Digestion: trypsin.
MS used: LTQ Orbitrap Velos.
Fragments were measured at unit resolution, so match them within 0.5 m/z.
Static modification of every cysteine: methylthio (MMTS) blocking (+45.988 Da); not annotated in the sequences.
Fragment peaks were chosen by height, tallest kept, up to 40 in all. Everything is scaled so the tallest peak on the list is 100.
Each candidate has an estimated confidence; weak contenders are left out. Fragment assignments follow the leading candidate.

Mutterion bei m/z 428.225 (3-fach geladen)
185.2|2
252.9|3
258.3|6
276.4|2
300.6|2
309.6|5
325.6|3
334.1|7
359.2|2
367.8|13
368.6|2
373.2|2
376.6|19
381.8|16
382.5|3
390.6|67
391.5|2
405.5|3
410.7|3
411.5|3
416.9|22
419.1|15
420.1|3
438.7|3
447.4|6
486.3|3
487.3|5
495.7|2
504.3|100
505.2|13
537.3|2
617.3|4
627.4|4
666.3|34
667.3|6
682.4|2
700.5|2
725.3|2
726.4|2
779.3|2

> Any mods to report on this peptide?
Negative.

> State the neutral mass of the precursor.
Neutral mass = 3 × (m/z − 1.00728) = 1281.653 Da.

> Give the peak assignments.
y4+ at 504.3, y5+ +L at 617.3, b5+ at 537.3, b6+ +E at 666.3, b7+ +L at 779.3, b7++ at 390.6, b8++ +N at 447.4, y4-H2O+ at 486.3, y4-NH3+ at 487.3, y4+ isotope at 505.2, b6+ isotope at 667.3

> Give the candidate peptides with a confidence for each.
SHVVNELNNTR (probable, 90%)

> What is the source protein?
Myosin heavy chain, muscle (BEMITA_LOCUS1370, A0A9P0A0Z4), residues 1224 to 1234.

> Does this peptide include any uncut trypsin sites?
None present.

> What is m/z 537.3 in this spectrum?
The identity of the m/z 537.3 peak is b5+: the first 5 residues (SHVVN), charge 1+.

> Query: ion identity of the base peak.
The peak at m/z 504.3 is the ion y4+, which here means the last 4 residues (NNTR), charge 1+.